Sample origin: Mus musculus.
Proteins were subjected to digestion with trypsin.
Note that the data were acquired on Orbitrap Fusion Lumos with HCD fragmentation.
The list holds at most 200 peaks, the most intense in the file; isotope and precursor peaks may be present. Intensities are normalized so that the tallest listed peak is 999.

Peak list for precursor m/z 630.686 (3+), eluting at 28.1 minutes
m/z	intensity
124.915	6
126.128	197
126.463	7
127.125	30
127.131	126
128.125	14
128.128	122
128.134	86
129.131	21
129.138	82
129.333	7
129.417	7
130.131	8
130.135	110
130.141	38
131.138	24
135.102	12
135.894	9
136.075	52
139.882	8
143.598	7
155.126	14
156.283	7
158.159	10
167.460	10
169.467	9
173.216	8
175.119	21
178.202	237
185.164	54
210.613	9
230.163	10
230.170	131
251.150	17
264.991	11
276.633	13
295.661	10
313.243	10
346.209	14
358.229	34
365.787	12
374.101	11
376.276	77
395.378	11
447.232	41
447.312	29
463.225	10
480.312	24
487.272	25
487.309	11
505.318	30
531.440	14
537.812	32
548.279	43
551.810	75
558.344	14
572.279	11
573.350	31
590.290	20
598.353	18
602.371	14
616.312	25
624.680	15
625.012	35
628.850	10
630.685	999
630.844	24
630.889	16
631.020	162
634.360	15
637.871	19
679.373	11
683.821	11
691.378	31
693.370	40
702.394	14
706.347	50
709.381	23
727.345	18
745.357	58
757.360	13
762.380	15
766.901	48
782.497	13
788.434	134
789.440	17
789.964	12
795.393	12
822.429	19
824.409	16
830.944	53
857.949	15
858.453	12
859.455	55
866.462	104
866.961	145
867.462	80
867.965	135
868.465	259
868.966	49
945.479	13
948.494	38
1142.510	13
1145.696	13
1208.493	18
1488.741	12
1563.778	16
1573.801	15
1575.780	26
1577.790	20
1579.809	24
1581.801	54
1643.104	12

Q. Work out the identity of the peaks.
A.
y1: 376.276
y2: 505.318
y3: 634.360
y4: 691.378
y5: 788.434
y6: 1145.696
y6^2: 573.350
y7^2: 637.871
y8^2: 702.394
b1: 358.229
b2: 487.272
b3: 616.312
b4: 745.357
b5^2: 551.810
b7^2: 628.850
b8^2: 693.370
y2-H2O: 487.309
b4-H2O: 727.345
parent-H2O^3: 624.680
parent-NH3^3: 625.012
parent^3: 630.685
cleaved tag: 230.170
reporter: 126.128
reporter: 127.125
reporter: 127.131
reporter: 128.125
reporter: 128.128
reporter: 128.134
reporter: 129.131
reporter: 129.138
reporter: 130.131
reporter: 130.135
reporter: 130.141
reporter: 131.138
parent^3 isotope: 631.020
y5 isotope: 789.440

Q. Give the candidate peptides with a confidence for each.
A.
#1 (tmt)-QEEEK(tmt)PGEEK(tmt) (high, 99%)